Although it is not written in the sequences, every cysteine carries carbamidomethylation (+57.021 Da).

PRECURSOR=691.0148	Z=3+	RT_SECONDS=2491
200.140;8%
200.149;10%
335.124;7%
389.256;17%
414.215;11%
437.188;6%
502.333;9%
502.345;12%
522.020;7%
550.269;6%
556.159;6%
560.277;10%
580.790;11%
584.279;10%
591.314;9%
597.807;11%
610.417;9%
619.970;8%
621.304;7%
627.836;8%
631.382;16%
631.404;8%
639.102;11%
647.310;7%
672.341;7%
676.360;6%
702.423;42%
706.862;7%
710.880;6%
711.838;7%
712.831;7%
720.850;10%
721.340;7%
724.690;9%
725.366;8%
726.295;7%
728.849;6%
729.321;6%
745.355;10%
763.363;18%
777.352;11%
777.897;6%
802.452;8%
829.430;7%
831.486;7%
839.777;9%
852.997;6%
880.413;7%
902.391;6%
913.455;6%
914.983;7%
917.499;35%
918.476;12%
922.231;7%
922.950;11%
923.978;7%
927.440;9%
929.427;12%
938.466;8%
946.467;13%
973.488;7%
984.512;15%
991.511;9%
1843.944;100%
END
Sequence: NIGEKYGVEYSEAEILTR
Conf.: 90%
Modified residues: none; Molecular formula: C91H143N23O32; Explained intensity: 35%; Bonds covered: 7 of 17; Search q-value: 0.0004
Matched peaks: 200.140 [a2]; 389.256 [y3]; 502.333 [y4]; 631.382 [y5]; 702.423 [y6]; 711.838 [b13-H2O 2+]; 720.850 [b13 2+]; 745.355 [b7-NH3]; 829.430 [y14 2+]; 913.455 [y16-H2O 2+]; 918.476 [y8]; 973.488 [b9-NH3]; 1843.944 [y16]

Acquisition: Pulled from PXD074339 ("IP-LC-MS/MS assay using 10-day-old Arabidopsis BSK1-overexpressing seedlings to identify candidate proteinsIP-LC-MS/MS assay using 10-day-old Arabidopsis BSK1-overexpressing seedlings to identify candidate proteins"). The sample is from Arabidopsis thaliana. Recorded for this sample: material: seedlings; time: 10 days; extract: anti-GFP immunoprecipitation. The protease here was trypsin. The spectra come from timsTOF Pro, and fragmentation was by CID.